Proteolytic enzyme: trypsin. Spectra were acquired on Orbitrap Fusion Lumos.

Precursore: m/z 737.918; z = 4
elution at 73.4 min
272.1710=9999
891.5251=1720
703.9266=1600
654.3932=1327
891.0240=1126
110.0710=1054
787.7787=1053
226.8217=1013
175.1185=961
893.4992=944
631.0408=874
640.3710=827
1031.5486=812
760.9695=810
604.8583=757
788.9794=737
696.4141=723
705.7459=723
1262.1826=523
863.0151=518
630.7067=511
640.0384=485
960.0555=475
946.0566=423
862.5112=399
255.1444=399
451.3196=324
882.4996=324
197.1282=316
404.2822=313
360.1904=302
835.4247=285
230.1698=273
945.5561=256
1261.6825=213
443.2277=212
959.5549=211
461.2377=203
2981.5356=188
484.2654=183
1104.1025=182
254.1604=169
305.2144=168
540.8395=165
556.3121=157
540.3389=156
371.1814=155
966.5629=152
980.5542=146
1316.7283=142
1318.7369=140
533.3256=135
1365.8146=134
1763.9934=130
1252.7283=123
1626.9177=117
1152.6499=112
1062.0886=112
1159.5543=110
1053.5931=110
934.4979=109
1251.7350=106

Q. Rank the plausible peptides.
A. [TMTpro]-VENK[TMTpro]EVVIGFGHPVYTIADPR
Confidence: firm, 99%

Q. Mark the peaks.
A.
y2: 272.1710
b11(2+) 13C: 891.5251
b7(2+): 703.9266
b6(2+): 654.3932
b11(2+): 891.0240
imm. H: 110.0710
y1: 175.1185
b12(3+) 13C: 640.3710
y9: 1031.5486
b5(2+): 604.8583
b9(2+): 788.9794
b10(2+) 13C: 863.0151
b12(3+): 640.0384
b12(2+) 13C: 960.0555
b10(2+): 862.5112
y2-17: 255.1444
int PV: 197.1282
b1: 404.2822
int PVY: 360.1904
y7: 835.4247
b12(2+): 959.5549
int PVYT: 461.2377
y2-18: 254.1604
cleaved tag: 305.2144
b4(2+) 13C: 540.8395
b4(2+): 540.3389
b2: 533.3256
y8: 934.4979

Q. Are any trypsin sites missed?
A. The count is 1, after K4.

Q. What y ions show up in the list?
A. y1, y2, y7, y8 and y9.

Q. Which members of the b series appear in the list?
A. b1, b2, b4, b5, b6, b7, b9, b10, b11 and b12.